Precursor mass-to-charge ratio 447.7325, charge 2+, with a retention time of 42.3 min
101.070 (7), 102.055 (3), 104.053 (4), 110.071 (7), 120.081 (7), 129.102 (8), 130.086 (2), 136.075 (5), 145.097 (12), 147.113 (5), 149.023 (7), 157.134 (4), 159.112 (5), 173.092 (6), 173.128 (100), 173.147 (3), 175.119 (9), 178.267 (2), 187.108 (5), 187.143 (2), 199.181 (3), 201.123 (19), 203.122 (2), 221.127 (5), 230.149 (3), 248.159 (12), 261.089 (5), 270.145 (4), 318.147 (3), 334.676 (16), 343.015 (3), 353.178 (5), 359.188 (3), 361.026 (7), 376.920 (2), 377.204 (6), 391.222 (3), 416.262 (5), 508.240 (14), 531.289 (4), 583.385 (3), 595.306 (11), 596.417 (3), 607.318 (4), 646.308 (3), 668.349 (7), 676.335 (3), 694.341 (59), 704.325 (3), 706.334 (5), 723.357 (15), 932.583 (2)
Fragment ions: 147.113 [y(1)+ +K], 248.159 [y(2)+ +T], 377.204 [y(3)+ +E], 508.240 [y(4)+ +M], 607.318 [y(5)+ +V], 694.341 [y(6)+ +S], 201.123 [b(2)+ +SL], 129.102 [y(1)-H2O+], 130.086 [y(1)-NH3+], 230.149 [y(2)-H2O+], 359.188 [y(3)-H2O+], 676.335 [y(6)-H2O+], 270.145 [b(3)-H2O+], 173.128 [a(2)+], 159.112 [internal-SV-CO], 187.108 [internal-SV], 261.089 [internal-ME], 318.147 [internal-SVM], 102.055 [E immonium], 104.053 [M immonium]
Peptide candidates: {"SLSVMETK": "99%"}
Modifications: none | Monoisotopic mass: 893.4528 Da | Intensity explained: 60% | Cleavages seen: 6 of 7 | Source protein: Alanine--tRNA ligase (Aars1, G3IG23) | Residues: 773-780 | Species: Cricetulus griseus | Precursor neutral mass: 893.450 Da | Order not shown by the fragments: S1-L2

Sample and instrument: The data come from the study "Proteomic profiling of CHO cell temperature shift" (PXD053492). Sample organism: Cricetulus griseus. Peptides were produced with trypsin as the protease. How were the spectra acquired? On Orbitrap Eclipse, using HCD.